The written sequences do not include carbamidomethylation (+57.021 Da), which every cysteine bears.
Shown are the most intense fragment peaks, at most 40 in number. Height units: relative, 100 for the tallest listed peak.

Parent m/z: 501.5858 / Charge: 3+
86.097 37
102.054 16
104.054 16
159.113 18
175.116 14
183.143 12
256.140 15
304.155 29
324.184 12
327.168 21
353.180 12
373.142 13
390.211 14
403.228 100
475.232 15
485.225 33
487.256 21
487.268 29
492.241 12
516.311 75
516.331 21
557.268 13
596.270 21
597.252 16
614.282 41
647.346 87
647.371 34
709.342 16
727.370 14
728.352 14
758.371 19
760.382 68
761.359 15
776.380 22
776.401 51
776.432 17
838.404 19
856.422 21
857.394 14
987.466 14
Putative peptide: QLQDELEMLVER
Confidence: 99%
Precursor mass error: -6.0 ppm
Intensity explained: 62%
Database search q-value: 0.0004
Species: Homo sapiens
Marked peaks:
86.097 37 "imm. L/I"
102.054 16 "imm. E"
104.054 16 "imm. M"
159.113 18 "?"
175.116 14 "y1"
183.143 12 "?"
256.140 15 "?"
304.155 29 "y2"
324.184 12 "y5^2+"
327.168 21 "?"
353.180 12 "b3-17"
373.142 13 "?"
390.211 14 "?"
403.228 100 "y3"
475.232 15 "?"
485.225 33 "b4"
487.256 21 "int. LEML"
487.268 29 "?"
492.241 12 "?"
516.311 75 "y4"
516.331 21 "?"
557.268 13 "?"
596.270 21 "b5-18"
597.252 16 "b5-17"
614.282 41 "b5"
647.346 87 "y5"
647.371 34 "?"
709.342 16 "b6-18"
727.370 14 "b6"
728.352 14 "?"
758.371 19 "y6-18"
760.382 68 "?"
761.359 15 "?"
776.380 22 "?"
776.401 51 "y6"
776.432 17 "?"
838.404 19 "b7-18"
856.422 21 "?"
857.394 14 "?"
987.466 14 "?"

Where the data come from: The sample was obtained from Homo sapiens. Shotgun proteome profiling of a human induced pluripotent stem cell line using a long monolithic silica C18 column without prefractionation. Replicate injections were measured to build a protein database; no experimental comparison is designed. The proteins underwent trypsin digestion. The data come from TripleTOF 5600.